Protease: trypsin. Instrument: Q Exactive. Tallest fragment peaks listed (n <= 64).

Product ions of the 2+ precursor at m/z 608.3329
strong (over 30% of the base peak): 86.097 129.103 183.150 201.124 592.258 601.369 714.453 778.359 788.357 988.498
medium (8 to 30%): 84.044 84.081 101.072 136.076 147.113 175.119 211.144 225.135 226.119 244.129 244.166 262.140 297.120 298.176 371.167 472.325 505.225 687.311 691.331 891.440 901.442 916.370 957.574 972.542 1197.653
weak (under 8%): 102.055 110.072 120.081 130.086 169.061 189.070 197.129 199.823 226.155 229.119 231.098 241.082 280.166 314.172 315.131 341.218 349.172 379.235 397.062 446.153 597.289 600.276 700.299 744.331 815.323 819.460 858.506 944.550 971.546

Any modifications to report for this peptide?
No reportable modification.

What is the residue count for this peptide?
10 residues long.

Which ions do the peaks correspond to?
| m/z | ion |
|---|---|
| 84.044 | immonium E-H2O |
| 84.081 | immonium K-NH3 |
| 86.097 | immonium L/I |
| 102.055 | a1 |
| 175.119 | y1 |
| 231.098 | a2 |
| 241.082 | b2-H2O |
| 314.172 | int. IEA |
| 472.325 | y4 |
| 597.289 | b5-H2O |
| 601.369 | y5 |
| 714.453 | y6 |
| 957.574 | y8 |

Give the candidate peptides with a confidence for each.
#1 EEDKIEALIR | 0.99
Further peaks fit a co-eluting peptide: DIPLSVSGGEDK [z=2] - y1 147.113, b2 229.119, y2 262.140, y5 505.225, y6 592.258, y7 691.331, y8 778.359, y9 891.440, y10 988.498